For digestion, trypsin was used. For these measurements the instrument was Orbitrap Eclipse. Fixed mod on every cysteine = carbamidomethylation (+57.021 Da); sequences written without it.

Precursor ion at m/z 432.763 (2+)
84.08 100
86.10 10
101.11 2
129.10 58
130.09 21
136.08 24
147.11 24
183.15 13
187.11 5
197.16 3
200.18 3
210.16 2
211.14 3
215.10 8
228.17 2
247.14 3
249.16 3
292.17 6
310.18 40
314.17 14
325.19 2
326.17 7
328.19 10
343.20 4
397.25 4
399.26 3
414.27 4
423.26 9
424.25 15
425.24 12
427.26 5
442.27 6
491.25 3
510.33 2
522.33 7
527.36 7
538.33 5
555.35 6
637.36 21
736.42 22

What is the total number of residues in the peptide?
A total of 7 residues.

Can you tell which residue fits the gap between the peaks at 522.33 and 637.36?
A gap of 115.03 fits aspartate (D), residue mass 115.03.

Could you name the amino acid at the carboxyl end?
The residue is lysine (K).

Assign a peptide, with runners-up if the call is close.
{"KVDVIYK": "99%"}

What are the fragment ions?
147.11 -> y1 | 310.18 -> y2 | 423.26 -> y3 | 522.33 -> y4 | 637.36 -> y5 | 736.42 -> y6 | 228.17 -> b2 | 343.20 -> b3 | 442.27 -> b4 | 555.35 -> b5 | 129.10 -> y1-H2O | 130.09 -> y1-NH3 | 292.17 -> y2-H2O | 210.16 -> b2-H2O | 211.14 -> b2-NH3 | 325.19 -> b3-H2O | 326.17 -> b3-NH3 | 425.24 -> b4-NH3 | 538.33 -> b5-NH3 | 101.11 -> a1 | 200.18 -> a2 | 414.27 -> a4 | 527.36 -> a5 | 424.25 -> parent-NH3²⁺ | 187.11 -> internal VD-CO | 215.10 -> internal VD | 314.17 -> internal VDV | 328.19 -> internal DVI | 427.26 -> internal VDVI | 491.25 -> internal DVIY | 84.08 -> K-NH3 immonium | 86.10 -> L/I immonium | 136.08 -> Y immonium

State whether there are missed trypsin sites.
1, located after K1.

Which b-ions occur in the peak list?
b2, b3, b4 and b5.